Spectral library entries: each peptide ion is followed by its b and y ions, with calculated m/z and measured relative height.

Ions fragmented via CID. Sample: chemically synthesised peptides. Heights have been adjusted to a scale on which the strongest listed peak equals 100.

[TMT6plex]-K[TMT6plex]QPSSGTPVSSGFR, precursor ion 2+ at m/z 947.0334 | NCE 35
379.2088	2	y3
466.2408	4	y4
553.2729	8	y5
572.8400	9	b7^2+
587.4281	52	b1
589.7936	1	y12^2+
621.3663	3	b8^2+
652.3413	1	y6
670.9006	9	b9^2+
714.4166	12	b10^2+
715.4867	62	b2
749.3940	30	y7
757.9326	5	b11^2+
786.4433	8	b12^2+
812.5394	1	b3
850.4418	6	y8
859.9775	19	b13^2+
899.5715	9	b4
907.4632	12	y9
986.6035	4	b5
994.4952	8	y10
1043.6250	6	b6
1081.5272	6	y11
1144.6726	24	b7
1178.5801	100	y12
1306.6385	35	y13
1340.7938	12	b9
1427.8258	4	b10
1514.8579	3	b11
1571.8794	1	b12
1718.9478	19	b13

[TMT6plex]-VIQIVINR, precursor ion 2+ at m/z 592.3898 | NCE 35
175.1190	9	y1
289.1619	5	y2
329.2386	52	b1
402.2459	8	y3
442.3227	28	b2
501.3144	19	y4
570.3813	64	b3
614.3984	22	y5
683.4653	66	b4
742.4570	43	y6
782.5338	78	b5
855.5411	100	y7
895.6178	33	b6
1009.6607	25	b7

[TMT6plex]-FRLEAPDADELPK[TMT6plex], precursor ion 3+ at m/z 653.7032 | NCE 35
237.1679	4	y2^2+
267.1735	2	b2^2+
376.2757	12	y1
377.2386	2	b1
388.2368	12	b4^2+
423.7554	4	b5^2+
472.2818	8	b6^2+
473.3285	100	y2
529.7952	76	b7^2+
557.3031	1	y8^2+
565.3138	6	b8^2+
586.4125	13	y3
622.8273	75	b9^2+
687.3486	95	b10^2+
715.4551	23	y4
743.8906	81	b11^2+
775.4664	3	b4
791.9355	2	y12^2+
830.4821	7	y5
846.5035	4	b5
901.5192	46	y6
1058.5833	3	b7
1113.5989	2	y8
1129.6204	1	b8
1184.6360	2	y9
1244.6472	3	b9
1373.6898	5	b10
1486.7739	3	b11

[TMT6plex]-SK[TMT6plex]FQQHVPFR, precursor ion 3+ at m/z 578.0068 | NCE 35
175.1190	6	y1
317.2022	2	b1
322.1874	1	y2
337.7337	3	b2^2+
411.2679	8	b3^2+
419.2401	27	y3
456.2459	2	y7^2+
475.2972	23	b4^2+
518.3085	14	y4
529.7802	3	y8^2+
539.3265	34	b5^2+
607.8560	100	b6^2+
655.3674	16	y5
657.3901	71	b7^2+
674.4601	3	b2
705.9165	4	b8^2+
708.4091	9	y9^2+
779.4507	20	b9^2+
783.4260	9	y6
821.5286	2	b3
911.4846	3	y7
949.5871	2	b4
1058.5530	4	y8
1077.6458	4	b5

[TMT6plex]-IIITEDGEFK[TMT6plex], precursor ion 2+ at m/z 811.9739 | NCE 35
343.2543	37	b1
376.2757	13	y1
456.3383	45	b2
523.3442	31	y2
569.4224	32	b3
652.3867	5	y3
670.4701	15	b4
709.4082	100	y4
799.5127	15	b5
824.4351	22	y5
914.5396	80	b6
953.4777	17	y6
971.5611	4	b7
1054.5254	58	y7
1100.6036	24	b8
1167.6095	48	y8
1247.6721	10	b9
1280.6936	54	y9

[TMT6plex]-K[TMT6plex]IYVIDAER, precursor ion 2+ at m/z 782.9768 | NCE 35
304.1616	1	y2
375.1987	60	y3
481.8256	15	b4^2+
490.2256	4	y4
538.3676	7	b5^2+
587.4281	34	b1
595.8811	67	b6^2+
603.3097	4	y5
631.3997	15	b7^2+
695.9210	27	b8^2+
700.5121	17	b2
702.3781	8	y6
863.5755	13	b3
865.4414	14	y7
962.6439	17	b4
978.5255	25	y8
1075.7280	11	b5
1190.7549	100	b6
1261.7920	7	b7
1390.8346	27	b8

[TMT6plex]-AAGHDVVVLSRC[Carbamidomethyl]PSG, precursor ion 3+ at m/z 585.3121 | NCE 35
260.1241	6	y3
283.6660	4	b4^2+
301.2073	2	b1
332.1476	3	y6^2+
341.1795	45	b5^2+
372.2444	1	b2
388.6896	2	y7^2+
390.7137	84	b6^2+
420.1548	16	y4
429.2659	5	b3
438.2238	2	y8^2+
440.2479	95	b7^2+
487.7580	2	y9^2+
489.7821	100	b8^2+
537.2922	6	y10^2+
546.3242	43	b9^2+
566.3248	7	b4
576.2559	44	y5
589.8402	1	b10^2+
663.2879	43	y6
667.8907	50	b11^2+
681.3517	2	b5
727.3644	2	y14^2+
747.9061	54	b12^2+
776.3719	41	y7
780.4202	2	b6
796.4324	1	b13^2+
875.4404	32	y8
879.4886	2	b7
974.5088	15	y9
978.5570	1	b8
1073.5771	2	y10

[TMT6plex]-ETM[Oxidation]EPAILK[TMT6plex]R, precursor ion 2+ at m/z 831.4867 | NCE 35
359.2128	19	b1
460.2605	11	b2
463.8211	7	y6^2+
528.3423	3	y7^2+
532.3768	8	y2
607.2959	12	b3
645.4609	16	y3
652.3839	47	y9^2+
736.3385	56	b4
744.4308	16	b9^2+
758.5450	9	y4
904.4283	4	b6
926.6348	100	y6
1017.5124	8	b7
1055.6775	12	y7
1130.5964	5	b8
1202.7129	6	y8
1303.7605	21	y9
1487.8544	19	b9

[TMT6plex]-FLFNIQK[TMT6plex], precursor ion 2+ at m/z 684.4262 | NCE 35
376.2757	70	y1
377.2386	81	b1
490.3227	81	b2
496.3105	2	y6^2+
504.3343	67	y2
617.4184	52	y3
637.3911	59	b3
731.4613	66	y4
751.4340	58	b4
864.5181	61	b5
878.5297	100	y5
991.6138	84	y6
992.5767	74	b6

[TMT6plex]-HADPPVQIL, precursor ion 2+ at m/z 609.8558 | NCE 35
245.1860	5	y2
325.6766	2	b4^2+
367.2291	1	b1
373.2445	4	y3
374.2030	4	b5^2+
423.7372	12	b6^2+
438.2662	4	b2
487.7665	100	b7^2+
544.3085	83	b8^2+
553.2932	70	b3
569.3657	1	y5
650.3459	5	b4
666.4185	38	y6
781.4454	2	y7
846.4671	22	b6
974.5257	17	b7

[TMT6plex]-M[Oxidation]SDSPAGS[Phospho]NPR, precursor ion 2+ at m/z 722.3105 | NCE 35
272.1717	16	y2
341.1394	5	y6^2+
377.2056	5	b1
386.2146	20	y3
389.6658	2	y7^2+
433.1818	3	y8^2+
464.2376	6	b2
490.6953	12	y9^2+
534.2113	8	y10^2+
553.2130	6	y4
579.2646	100	b3
610.2345	10	y5
666.2966	29	b4
681.2716	58	y6
763.3494	4	b5
778.3243	11	y7
865.3564	49	y8
891.4080	23	b7
980.3833	3	y9
1058.4062	4	b8
1067.4153	5	y10
1172.4492	9	b9
1269.5020	6	b10

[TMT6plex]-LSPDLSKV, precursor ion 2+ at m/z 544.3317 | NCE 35
246.1812	4	y2
333.2133	9	y3
343.2543	8	b1
373.2082	1	y7^2+
430.2863	10	b2
446.2973	3	y4
485.7922	100	b7^2+
527.3391	23	b3
561.3243	2	y5
642.3660	11	b4
658.3770	1	y6
755.4501	32	b5
842.4821	9	b6
970.5771	4	b7

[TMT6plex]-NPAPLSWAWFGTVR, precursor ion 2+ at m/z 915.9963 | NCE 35
344.2131	46	b1
375.2350	2	y3
432.2565	5	y4
441.2659	14	b2
512.3030	36	b3
555.2800	1	y9^2+
579.3250	6	y5
609.3558	3	b4
660.3484	6	y11^2+
695.8669	3	y12^2+
722.4398	9	b5
744.3933	2	y13^2+
765.4042	12	y6
809.4719	9	b6
836.4413	14	y7
995.5512	6	b7
1022.5207	12	y8
1066.5883	18	b8
1109.5527	16	y9
1222.6367	3	y10
1252.6676	10	b9
1319.6896	79	y11
1390.7267	6	y12
1399.7361	4	b10
1456.7574	4	b11
1487.7794	100	y13
1557.8052	3	b12
1656.8735	3	b13

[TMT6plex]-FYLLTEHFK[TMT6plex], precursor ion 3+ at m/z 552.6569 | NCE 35
330.7052	39	y3^2+
376.2757	48	y1
377.2386	11	b1
395.2265	4	y4^2+
445.7503	7	y5^2+
502.2923	2	y6^2+
523.3442	100	y2
540.3019	13	b2
558.8344	10	y7^2+
567.3133	37	b7^2+
640.8475	15	b8^2+
653.3860	25	b3
660.4031	27	y3
766.4701	23	b4
789.4457	5	y4
867.5178	12	b5
890.4933	4	y5
996.5604	31	b6